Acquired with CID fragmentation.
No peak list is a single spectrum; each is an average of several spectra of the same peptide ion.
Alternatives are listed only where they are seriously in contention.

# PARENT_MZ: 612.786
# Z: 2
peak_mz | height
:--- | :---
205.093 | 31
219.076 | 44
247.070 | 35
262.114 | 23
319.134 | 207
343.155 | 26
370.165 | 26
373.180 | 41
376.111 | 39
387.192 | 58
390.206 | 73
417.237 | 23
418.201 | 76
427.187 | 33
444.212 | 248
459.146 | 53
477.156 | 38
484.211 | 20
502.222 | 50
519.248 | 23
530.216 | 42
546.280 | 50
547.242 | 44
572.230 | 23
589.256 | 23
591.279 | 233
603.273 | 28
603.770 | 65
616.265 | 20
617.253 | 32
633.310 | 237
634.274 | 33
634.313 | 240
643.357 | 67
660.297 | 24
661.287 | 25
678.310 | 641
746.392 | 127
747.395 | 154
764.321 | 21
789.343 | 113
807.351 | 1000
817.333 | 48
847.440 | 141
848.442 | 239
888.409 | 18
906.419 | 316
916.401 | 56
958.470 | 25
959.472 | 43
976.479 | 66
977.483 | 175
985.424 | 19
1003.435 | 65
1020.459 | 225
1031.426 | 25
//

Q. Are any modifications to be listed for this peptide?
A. No, none to report.

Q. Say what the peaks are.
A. {"y3": 387.192, "y4": 444.212, "y5": 591.279, "y6": 678.310, "y7": 807.351, "y8": 906.419, "y9": 1020.459, "b2": 205.093, "b3": 319.134, "b4": 418.201, "b5": 547.242, "b6": 634.274, "y3-17": 370.165, "y4-17": 427.187, "y6-18": 660.297, "y6-17": 661.287, "y7-18": 789.343, "y8-18": 888.409, "y9-17": 1003.435, "y9-17^2": 502.222, "b5-17": 530.216, "b6-18": 616.265, "a4": 390.206, "a5": 519.248, "parent-18^2": 603.770, "int(FN)": 262.114, "int(NVE)": 343.155}

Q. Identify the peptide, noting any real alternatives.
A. GFNVESFGPDR (0.99)

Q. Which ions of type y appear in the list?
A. y3, y4, y5, y6, y7, y8 and y9.